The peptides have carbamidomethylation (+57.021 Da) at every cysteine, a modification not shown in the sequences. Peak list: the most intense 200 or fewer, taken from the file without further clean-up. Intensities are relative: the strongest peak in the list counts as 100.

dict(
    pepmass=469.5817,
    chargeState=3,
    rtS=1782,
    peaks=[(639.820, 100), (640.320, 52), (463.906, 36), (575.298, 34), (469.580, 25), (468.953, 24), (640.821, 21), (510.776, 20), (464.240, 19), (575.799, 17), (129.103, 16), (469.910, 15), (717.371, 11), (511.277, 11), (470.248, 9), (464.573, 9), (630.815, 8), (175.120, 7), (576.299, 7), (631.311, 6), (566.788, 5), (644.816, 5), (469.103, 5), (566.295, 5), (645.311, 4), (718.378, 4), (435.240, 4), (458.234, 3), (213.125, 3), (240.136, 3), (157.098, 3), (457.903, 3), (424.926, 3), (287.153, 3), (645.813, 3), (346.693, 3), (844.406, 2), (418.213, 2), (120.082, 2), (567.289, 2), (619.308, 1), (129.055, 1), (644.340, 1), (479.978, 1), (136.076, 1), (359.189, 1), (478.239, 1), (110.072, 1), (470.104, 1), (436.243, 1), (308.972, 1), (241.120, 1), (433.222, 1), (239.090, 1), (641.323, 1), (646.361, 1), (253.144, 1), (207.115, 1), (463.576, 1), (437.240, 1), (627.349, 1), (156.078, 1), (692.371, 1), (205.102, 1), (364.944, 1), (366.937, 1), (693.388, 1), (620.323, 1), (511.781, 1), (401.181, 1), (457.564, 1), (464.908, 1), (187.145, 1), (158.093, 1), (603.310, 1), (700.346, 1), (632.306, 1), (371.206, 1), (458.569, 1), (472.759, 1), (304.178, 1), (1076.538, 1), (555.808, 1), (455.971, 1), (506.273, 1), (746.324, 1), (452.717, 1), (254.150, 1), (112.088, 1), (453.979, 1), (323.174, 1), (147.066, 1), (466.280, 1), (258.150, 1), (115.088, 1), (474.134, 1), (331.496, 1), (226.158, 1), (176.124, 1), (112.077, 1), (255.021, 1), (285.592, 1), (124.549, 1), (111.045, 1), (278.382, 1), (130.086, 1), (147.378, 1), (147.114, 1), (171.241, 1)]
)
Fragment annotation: 639.820 -> y10(2+), 640.320 -> y10(2+) M+1, 463.906 -> prec-NH3(3+), 575.298 -> y9(2+), 469.580 -> prec(3+), 640.821 -> y10(2+) M+2, 510.776 -> y8(2+), 464.240 -> prec-NH3(3+) M+1, 575.799 -> y9(2+) M+1, 469.910 -> prec(3+) M+1, 717.371 -> y6, 511.277 -> y8(2+) M+1, 470.248 -> prec(3+) M+2, 464.573 -> prec-NH3(3+) M+2, 630.815 -> y10-H2O(2+), 175.120 -> y1, 576.299 -> y9(2+) M+2, 566.788 -> y9-NH3(2+), 566.295 -> y9-H2O(2+), 718.378 -> y6 M+1, 435.240 -> y3, 240.136 -> b2-H2O, 418.213 -> y3-NH3, 120.082 -> Imm-F, 567.289 -> y9-NH3(2+) M+1, 136.076 -> Imm-Y, 359.189 -> y6(2+), 478.239 -> b8-NH3(2+), 436.243 -> y3 M+1, 241.120 -> b2-NH3, 433.222 -> internal-EFR, 641.323 -> y10(2+) M+3, 463.576 -> prec-H2O(3+), 437.240 -> y7(2+), 620.323 -> y5, 511.781 -> y8(2+) M+2, 464.908 -> prec-NH3(3+) M+3, 158.093 -> y1-NH3, 700.346 -> y6-NH3, 304.178 -> internal-FR, 506.273 -> y4, 112.088 -> Imm-R-NH3, 258.150 -> b2, 176.124 -> y1 M+1
Match: KEEFRPNAPYR
Confidence: firm, 99%
Modified residues: none | Formula: C63H95N19O18 | Precursor mass error: +9.2 ppm | Backbone bonds with an ion: 9 of 10 | Protein: 4-aminobutyrate aminotransferase, mitochondrial (ABAT, P80404) | Neutral mass: 1405.723 Da | Residues whose order the peaks leave open: P9-Y10

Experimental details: The sample derives from Homo sapiens. The experiment used HCD for fragmentation.